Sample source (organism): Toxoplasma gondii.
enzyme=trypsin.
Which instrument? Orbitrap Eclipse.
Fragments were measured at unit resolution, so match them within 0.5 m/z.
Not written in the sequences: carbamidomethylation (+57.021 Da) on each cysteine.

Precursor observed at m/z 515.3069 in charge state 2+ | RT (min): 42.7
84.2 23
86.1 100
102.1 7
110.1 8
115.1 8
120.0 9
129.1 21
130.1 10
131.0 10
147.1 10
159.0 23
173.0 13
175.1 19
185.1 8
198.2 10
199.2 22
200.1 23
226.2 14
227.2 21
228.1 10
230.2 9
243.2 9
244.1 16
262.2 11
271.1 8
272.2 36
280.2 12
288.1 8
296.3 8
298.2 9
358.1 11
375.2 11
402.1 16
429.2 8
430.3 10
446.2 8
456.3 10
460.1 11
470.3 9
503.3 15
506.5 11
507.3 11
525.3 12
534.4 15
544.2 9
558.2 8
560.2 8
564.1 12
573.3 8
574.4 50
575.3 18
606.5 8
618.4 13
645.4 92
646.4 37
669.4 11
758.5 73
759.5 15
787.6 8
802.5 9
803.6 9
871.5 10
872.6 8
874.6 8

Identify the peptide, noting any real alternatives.
1. SALLAAQLSR 99%

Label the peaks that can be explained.
175.1 is y1, 262.2 is y2, 375.2 is y3, 503.3 is y4, 574.4 is y5, 645.4 is y6, 758.5 is y7, 871.5 is y8, 159.0 is b2, 272.2 is b3, 456.3 is b5, 506.5 is precursor-H2O²⁺, 86.1 is imm. L/I, 575.3 is y5 M+1, 646.4 is y6 M+1, 759.5 is y7 M+1

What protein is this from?
Thrombospondin type 1 domain-containing protein (TGRH88_065850, A0A7J6JXE5), residues 487 to 496.

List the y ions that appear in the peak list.
y1, y2, y3, y4, y5, y6, y7 and y8.

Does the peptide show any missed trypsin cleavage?
No missed sites.

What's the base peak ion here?
At m/z 86.1 the ion is imm. L/I, which denotes the immonium ion of leucine or isoleucine.